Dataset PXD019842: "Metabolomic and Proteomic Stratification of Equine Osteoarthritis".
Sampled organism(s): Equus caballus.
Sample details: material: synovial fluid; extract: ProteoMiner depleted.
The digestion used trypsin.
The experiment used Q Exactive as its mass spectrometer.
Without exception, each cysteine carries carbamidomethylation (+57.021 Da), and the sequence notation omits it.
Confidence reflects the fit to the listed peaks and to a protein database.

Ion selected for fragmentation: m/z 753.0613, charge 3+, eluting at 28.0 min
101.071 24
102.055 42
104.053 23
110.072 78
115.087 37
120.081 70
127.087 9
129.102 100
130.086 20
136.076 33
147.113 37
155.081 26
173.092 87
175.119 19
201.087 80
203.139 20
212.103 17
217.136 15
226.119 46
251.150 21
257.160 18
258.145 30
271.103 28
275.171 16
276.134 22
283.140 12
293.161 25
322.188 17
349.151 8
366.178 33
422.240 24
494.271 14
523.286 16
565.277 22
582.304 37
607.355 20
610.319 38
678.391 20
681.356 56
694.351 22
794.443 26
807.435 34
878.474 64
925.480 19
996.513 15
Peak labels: 129.102 y1-H2O, 173.092 a2, 201.087 b2, 110.072 immonium H, 120.081 immonium F, 878.474 b9, 681.356 y6, 226.119 internal-PQ, 102.055 immonium E, 610.319 y5, 147.113 y1, 807.435 b8, 258.145 y2-NH3, 794.443 y7, 422.240 y3, 101.071 immonium Q, 104.053 immonium M, 276.134 internal-FQ, 694.351 b7, 251.150 internal-LH, 130.086 y1-NH3, 925.480 y8, 257.160 y2-H2O, 322.188 internal-ALH, 523.286 y4, 275.171 y2, 996.513 y9, 283.140 internal-PQG
Sequences that fit:
1. AEATALHLAPQGTAMIASTFQK (confident)
Modified residues: none
Elemental formula: C99H161N27O31S
Calculated mass: 2256.1573 Da
Mass error: +2.1 ppm
Matched intensity: 73%
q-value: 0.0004
Precursor neutral mass: 2256.162 Da
Order taken from the database: A1-E2, A3-H7, P10-T13